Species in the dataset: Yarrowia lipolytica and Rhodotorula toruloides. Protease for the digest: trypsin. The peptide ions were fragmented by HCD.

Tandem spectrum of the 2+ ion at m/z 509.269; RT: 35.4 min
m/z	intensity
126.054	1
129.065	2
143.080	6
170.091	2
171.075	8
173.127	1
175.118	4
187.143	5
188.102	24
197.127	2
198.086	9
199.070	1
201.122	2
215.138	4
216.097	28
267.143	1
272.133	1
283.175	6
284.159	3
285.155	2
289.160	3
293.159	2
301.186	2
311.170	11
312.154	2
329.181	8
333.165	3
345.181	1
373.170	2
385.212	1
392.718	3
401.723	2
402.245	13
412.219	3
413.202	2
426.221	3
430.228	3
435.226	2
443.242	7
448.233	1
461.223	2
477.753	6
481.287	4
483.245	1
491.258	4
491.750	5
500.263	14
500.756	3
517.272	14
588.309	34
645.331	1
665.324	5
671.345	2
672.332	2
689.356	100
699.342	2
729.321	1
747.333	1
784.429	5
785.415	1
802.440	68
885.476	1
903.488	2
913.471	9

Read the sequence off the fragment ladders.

The 2+ precursor at m/z 509.269 corresponds to a neutral mass of 1016.523 Da.

y series, reading in from the C-terminus, initial value water plus a proton (19.018):
y1 175.118: +156.100 = R
y2 289.160: +114.042 = N
y3 402.245: +113.085 = L/I
y4 517.272: +115.027 = D
y5 588.309: +71.037 = A
y6 689.356: +101.047 = T
y7 802.440: +113.084 = L/I
y8 903.488: +101.048 = T
Last y -> MH+ (whole peptide): 114.04 = N

For the b series, read from the N-terminus and start from a proton (1.007):
b2 216.097: +215.090 = perhaps N + T, or Q + S (order unknown)
b3 329.181: +113.084 = L/I
b4 430.228: +101.047 = T

Result: NTLTADLNR, 1016.525 Da (calculated). The mass differences alone cannot distinguish L from I.

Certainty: 99%
Matched peaks: 689.356 [y6]; 802.440 [y7]; 588.309 [y5]; 216.097 [b2]; 188.102 [a2]; 500.263 [parent-H2O++]; 517.272 [y4]; 402.245 [y3]; 311.170 [b3-H2O]; 198.086 [b2-H2O]; 329.181 [b3]; 443.242 [y8-H2O++]; 187.143 [TL-CO internal]; 784.429 [y7-H2O]; 215.138 [TL internal]; 175.118 [y1]; 430.228 [b4]; 392.718 [y7-H2O++]; 412.219 [b4-H2O]; 500.756 [parent-NH3++]; 289.160 [y2]; 413.202 [b4-NH3]; 671.345 [y6-H2O]; 312.154 [b3-NH3]; 903.488 [y8]; 301.186 [a3]; 401.723 [y7++]; 197.127 [TL-H2O internal]; 672.332 [y6-NH3]; 199.070 [b2-NH3]; 885.476 [y8-H2O]; 785.415 [y7-NH3]; 272.133 [y2-NH3]; 345.181 [y6++]